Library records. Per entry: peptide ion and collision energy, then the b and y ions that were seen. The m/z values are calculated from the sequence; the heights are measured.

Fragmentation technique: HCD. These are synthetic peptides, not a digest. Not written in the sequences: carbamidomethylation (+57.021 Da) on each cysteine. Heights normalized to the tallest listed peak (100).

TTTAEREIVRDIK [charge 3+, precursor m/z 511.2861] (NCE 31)
- 147.113 / 26 = y1
- 203.103 / 13 = b2
- 260.197 / 30 = y2
- 514.814 / 5 = y8 2+
- 579.336 / 5 = y9 2+
- 614.854 / 16 = y10 2+
- 630.393 / 2 = y5
- 636.831 / 72 = b11 2+
- 665.378 / 100 = y11 2+
- 693.373 / 4 = b12 2+
- 715.902 / 31 = y12 2+

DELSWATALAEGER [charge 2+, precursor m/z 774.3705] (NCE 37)
- 175.119 / 23 = y1
- 245.077 / 100 = b2
- 304.162 / 1 = y2
- 358.161 / 20 = b3
- 361.183 / 30 = y3
- 445.193 / 10 = b4
- 490.226 / 11 = y4
- 561.263 / 22 = y5
- 631.272 / 1 = b5
- 674.347 / 24 = y6
- 702.309 / 1 = b6
- 745.384 / 24 = y7
- 846.432 / 52 = y8
- 917.469 / 63 = y9
- 1103.548 / 29 = y10
- 1190.580 / 24 = y11
- 1303.664 / 2 = y12

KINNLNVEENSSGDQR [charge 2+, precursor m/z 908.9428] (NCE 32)
- 175.119 / 12 = y1
- 242.186 / 5 = b2
- 303.178 / 100 = y2
- 356.229 / 7 = b3
- 562.258 / 8 = y5
- 583.356 / 8 = b5
- 649.290 / 9 = y6
- 763.333 / 16 = y7
- 796.468 / 8 = b7
- 892.375 / 21 = y8
- 1021.418 / 50 = y9
- 1054.553 / 5 = b9
- 1120.487 / 26 = y10
- 1234.529 / 50 = y11
- 1347.614 / 14 = y12
- 1461.656 / 6 = y13
- 1514.708 / 10 = b14
- 1575.699 / 25 = y14

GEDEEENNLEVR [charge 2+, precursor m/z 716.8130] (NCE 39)
- 175.119 / 72 = y1
- 187.071 / 70 = b2
- 274.187 / 100 = y2
- 302.098 / 33 = b3
- 403.230 / 37 = y3
- 431.141 / 4 = b4
- 516.314 / 26 = y4
- 560.183 / 1 = b5
- 630.357 / 29 = y5
- 744.400 / 61 = y6
- 873.442 / 62 = y7
- 1002.485 / 50 = y8
- 1131.528 / 16 = y9
- 1246.555 / 18 = y10

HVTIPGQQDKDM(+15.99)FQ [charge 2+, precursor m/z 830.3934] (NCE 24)
- 147.076 / 4 = y1
- 237.135 / 87 = b2
- 294.145 / 6 = y2
- 338.182 / 30 = b3
- 441.180 / 4 = y3
- 451.266 / 72 = b4
- 548.319 / 2 = b5
- 556.207 / 3 = y4
- 605.264 / 7 = y10 2+
- 610.307 / 3 = b11 2+
- 661.806 / 1 = y11 2+
- 683.825 / 11 = b12 2+
- 684.302 / 10 = y5
- 712.330 / 1 = y12 2+
- 733.399 / 4 = b7
- 757.359 / 20 = b13 2+
- 761.864 / 3 = y13 2+
- 799.329 / 5 = y6
- 861.458 / 4 = b8
- 927.388 / 4 = y7
- 976.485 / 4 = b9
- 1055.446 / 1 = y8
- 1104.580 / 4 = b10
- 1112.468 / 5 = y9
- 1209.521 / 100 = y10
- 1219.607 / 4 = b11
- 1322.604 / 10 = y11
- 1366.642 / 1 = b12
- 1423.652 / 34 = y12
- 1513.710 / 1 = b13
- 1522.721 / 2 = y13